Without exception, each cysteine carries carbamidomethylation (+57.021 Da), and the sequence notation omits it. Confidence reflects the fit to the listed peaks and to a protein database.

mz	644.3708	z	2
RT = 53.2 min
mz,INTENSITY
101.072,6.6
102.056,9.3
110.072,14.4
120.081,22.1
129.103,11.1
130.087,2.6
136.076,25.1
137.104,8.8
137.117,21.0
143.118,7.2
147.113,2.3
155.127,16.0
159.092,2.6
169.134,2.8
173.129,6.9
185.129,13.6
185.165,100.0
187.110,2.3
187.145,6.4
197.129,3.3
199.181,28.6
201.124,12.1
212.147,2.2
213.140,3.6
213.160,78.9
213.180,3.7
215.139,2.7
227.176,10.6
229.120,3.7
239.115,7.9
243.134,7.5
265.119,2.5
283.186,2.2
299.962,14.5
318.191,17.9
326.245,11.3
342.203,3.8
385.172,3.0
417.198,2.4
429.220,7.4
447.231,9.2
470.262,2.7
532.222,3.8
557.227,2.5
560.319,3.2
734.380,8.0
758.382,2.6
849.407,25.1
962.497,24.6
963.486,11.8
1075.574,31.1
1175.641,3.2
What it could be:
* IVLLDSSLEYK(+8.01) (confident, 99%)
Mods: a heavy SILAC label on K11; Elemental formula: C53[13C]6H98N10[15N]2O19; Calculated mass: 1286.7213 Da; Intensity explained: 73%; Bonds covered: 8 of 10; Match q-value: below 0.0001; Precursor neutral mass: 1286.727 Da; Residues the ladder does not order: I1-V2
Assignments: 102.056 (immonium E) | 136.076 (immonium Y) | 137.117 (y1-18) | 155.127 (y1) | 173.129 (SL-28 internal) | 185.165 (a2) | 199.181 (LL-28 internal) | 201.124 (SL internal) | 213.160 (b2) | 215.139 (LE-28 internal) | 227.176 (LL internal) | 229.120 (LD internal) | 243.134 (LE internal) | 318.191 (y2) | 326.245 (b3) | 342.203 (LLD internal) | 417.198 (SSLE internal) | 429.220 (y3-18) | 447.231 (y3) | 560.319 (y4) | 734.380 (y6) | 849.407 (y7) | 962.497 (y8) | 1075.574 (y9)

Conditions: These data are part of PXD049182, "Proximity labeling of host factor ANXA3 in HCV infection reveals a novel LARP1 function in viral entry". Peptides were generated by digestion with trypsin. Instrument: Q Exactive (fragmentation by HCD).